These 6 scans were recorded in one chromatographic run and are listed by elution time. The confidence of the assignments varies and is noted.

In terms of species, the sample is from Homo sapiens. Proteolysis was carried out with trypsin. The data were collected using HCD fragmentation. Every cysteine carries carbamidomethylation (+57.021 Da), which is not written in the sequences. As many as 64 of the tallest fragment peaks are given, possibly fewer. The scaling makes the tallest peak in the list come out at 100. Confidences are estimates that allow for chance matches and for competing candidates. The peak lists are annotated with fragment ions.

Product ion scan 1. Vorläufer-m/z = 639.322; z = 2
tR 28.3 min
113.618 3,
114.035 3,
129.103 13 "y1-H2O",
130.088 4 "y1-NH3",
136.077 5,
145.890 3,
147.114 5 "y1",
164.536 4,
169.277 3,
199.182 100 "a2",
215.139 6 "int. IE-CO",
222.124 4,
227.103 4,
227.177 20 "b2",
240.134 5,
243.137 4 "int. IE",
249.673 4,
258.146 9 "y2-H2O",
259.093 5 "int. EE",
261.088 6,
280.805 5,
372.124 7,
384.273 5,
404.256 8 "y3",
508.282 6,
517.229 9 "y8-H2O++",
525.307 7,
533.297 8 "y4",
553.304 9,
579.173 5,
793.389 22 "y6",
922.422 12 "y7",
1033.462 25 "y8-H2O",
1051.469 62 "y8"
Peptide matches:
1. LIEEMEEKQ[Deamidated]K	very high
Intensity explained: 78%
Bond coverage: 6 of 9
From protein: Kinesin-like protein KIF16B (KIF16B, Q96L93)
Neutral mass: 1276.629 Da

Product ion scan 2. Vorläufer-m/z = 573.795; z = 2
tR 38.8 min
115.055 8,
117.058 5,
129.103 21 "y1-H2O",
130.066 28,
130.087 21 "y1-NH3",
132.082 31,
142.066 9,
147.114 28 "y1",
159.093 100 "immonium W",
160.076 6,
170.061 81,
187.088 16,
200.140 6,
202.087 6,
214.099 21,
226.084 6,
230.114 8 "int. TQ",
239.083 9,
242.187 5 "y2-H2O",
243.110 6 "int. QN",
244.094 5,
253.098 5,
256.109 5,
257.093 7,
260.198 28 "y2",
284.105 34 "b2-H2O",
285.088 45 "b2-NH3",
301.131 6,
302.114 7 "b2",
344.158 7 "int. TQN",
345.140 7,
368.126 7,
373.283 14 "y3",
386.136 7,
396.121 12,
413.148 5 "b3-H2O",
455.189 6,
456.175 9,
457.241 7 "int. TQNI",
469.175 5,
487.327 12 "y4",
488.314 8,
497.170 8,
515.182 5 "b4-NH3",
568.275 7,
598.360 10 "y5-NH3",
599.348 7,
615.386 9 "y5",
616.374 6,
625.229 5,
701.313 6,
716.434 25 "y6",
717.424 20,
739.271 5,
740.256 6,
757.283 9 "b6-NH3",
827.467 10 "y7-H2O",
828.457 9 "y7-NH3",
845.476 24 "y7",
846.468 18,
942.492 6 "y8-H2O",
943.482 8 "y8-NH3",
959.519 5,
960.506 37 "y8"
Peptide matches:
1. WN[Deamidated]ETQNILK	high
2. WNETQN[Deamidated]ILK	very low
3. WNETQ[Deamidated]NILK	very low
Intensity explained: 55%
Bond coverage: 8 of 8
From protein: Kinesin-like protein KIF16B (KIF16B, Q96L93)
Neutral mass: 1145.575 Da

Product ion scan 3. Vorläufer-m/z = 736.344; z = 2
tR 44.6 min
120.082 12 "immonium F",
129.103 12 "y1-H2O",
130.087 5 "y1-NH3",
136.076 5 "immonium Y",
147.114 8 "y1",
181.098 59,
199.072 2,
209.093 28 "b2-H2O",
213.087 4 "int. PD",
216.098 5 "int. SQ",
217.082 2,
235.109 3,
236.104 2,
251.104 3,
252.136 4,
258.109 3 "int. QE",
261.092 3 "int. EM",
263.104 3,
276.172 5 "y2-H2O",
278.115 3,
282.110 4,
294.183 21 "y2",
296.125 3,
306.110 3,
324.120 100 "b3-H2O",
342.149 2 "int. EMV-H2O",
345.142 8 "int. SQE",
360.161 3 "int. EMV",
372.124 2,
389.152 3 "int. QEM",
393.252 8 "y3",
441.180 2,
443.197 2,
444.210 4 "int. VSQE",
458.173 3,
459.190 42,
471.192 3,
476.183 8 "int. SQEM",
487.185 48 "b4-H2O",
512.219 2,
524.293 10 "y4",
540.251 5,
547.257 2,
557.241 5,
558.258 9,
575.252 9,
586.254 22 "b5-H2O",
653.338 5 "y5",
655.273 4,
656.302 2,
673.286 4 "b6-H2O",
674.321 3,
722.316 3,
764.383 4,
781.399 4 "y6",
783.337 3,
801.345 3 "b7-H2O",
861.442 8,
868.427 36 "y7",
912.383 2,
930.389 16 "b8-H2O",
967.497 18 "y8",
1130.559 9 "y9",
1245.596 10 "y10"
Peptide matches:
1. [Acetyl]-SPDYVSQEMVFK	very high
Intensity explained: 67%
Bond coverage: 10 of 11
From protein: Kinesin-like protein KIF16B (KIF16B, Q96L93)
Neutral mass: 1470.673 Da

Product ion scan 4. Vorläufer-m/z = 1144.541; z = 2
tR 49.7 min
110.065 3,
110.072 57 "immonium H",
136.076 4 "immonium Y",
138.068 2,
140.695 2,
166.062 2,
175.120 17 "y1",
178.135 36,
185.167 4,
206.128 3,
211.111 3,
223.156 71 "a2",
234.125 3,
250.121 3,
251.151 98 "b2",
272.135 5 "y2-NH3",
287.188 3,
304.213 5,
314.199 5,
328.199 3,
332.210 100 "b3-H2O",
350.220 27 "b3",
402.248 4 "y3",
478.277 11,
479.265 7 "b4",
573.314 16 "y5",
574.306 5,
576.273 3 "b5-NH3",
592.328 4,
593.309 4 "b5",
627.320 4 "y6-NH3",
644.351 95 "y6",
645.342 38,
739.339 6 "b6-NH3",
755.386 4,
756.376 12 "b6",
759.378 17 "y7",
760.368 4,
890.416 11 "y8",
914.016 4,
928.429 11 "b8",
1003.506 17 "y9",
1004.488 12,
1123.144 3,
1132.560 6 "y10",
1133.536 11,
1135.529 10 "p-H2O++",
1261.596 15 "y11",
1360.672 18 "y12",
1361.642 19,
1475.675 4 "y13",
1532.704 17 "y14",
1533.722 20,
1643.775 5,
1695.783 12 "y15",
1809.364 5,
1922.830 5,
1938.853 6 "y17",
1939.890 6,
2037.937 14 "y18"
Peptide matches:
1. HLVQ[Deamidated]NYGDVEELMDAGNINR	moderate
2. HLVQN[Deamidated]YGDVEELMDAGNINR	very low
From protein: Kinesin-like protein KIF16B (KIF16B, Q96L93)
Neutral mass: 2287.067 Da

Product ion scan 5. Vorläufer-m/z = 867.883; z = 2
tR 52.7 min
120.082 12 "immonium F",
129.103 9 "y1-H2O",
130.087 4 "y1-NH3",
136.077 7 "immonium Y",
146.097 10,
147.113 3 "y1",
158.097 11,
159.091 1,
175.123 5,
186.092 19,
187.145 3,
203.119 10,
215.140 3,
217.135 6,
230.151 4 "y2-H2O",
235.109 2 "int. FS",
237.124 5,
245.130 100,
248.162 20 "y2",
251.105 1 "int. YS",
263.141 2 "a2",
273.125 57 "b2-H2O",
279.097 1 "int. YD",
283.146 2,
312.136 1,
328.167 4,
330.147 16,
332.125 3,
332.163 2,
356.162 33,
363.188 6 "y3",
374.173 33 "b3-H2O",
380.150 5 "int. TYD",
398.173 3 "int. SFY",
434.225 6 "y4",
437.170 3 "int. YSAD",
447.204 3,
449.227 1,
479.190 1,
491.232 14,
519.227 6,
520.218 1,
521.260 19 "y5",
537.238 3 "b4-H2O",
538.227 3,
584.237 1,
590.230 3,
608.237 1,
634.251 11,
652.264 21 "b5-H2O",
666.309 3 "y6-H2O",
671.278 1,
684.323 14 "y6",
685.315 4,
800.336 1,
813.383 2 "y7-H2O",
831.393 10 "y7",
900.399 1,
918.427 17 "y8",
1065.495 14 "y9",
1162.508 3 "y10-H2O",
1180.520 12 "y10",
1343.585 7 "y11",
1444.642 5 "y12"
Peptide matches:
1. [Acetyl]-TFTYDFSFYSADTK	very high
Intensity explained: 51%
Bond coverage: 12 of 13
From protein: Kinesin-like protein KIF16B (KIF16B, Q96L93)
Neutral mass: 1733.751 Da

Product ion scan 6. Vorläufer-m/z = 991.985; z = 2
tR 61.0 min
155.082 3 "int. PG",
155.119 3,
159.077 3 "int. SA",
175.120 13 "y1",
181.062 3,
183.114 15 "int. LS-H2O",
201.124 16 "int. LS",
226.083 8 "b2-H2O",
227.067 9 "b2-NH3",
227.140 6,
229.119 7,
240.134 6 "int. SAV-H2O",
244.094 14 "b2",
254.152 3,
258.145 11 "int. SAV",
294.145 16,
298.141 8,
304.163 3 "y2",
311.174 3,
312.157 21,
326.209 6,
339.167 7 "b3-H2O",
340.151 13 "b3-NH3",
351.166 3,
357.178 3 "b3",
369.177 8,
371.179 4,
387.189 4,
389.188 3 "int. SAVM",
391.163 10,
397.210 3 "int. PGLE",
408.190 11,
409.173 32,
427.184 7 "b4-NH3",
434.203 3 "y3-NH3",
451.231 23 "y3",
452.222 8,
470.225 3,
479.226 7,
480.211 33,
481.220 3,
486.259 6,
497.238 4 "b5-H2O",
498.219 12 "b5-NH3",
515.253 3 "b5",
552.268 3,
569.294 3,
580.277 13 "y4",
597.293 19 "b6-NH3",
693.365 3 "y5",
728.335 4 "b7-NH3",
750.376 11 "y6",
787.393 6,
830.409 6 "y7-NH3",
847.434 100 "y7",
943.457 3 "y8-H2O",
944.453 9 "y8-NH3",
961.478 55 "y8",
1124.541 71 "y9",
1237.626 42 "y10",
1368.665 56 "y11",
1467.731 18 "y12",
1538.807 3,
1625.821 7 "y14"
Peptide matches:
1. ENLSAVMLYNPGLEFER as its M+1 isotope	moderate
2. EN[Deamidated]LSAVMLYNPGLEFER	very low
From protein: Kinesin-like protein KIF16B (KIF16B, Q96L93)
Neutral mass: 1981.955 Da (M+1 peak)